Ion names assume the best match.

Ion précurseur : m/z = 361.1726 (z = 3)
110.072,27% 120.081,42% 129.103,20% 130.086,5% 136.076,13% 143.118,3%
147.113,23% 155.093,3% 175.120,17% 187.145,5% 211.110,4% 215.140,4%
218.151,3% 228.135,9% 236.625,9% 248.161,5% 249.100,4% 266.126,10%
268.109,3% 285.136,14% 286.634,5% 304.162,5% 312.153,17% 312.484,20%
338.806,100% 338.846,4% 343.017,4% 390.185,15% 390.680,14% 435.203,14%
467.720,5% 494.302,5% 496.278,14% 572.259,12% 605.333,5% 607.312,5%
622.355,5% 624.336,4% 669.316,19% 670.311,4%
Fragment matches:
mz,ion
175.12,y1
304.16,y2
435.20,y3
572.26,y4
286.63,y4(2+)
669.32,y5
467.72,y7(2+)
285.14,b2
390.19,y6-H2O(2+)
390.68,y6-NH3(2+)
110.07,Imm-H
120.08,Imm-F
Sequence: FHQPHMER, near certain
Chemical formula: C47H68N16O12S
Monoisotopic mass: 1080.4923 Da
Precursor error: +3.4 ppm
Bond coverage: 7 of 7
Neutral mass: 1080.496 Da

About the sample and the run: Derived from Homo sapiens. The sample was digested using trypsin. MS2 fragmentation method: HCD.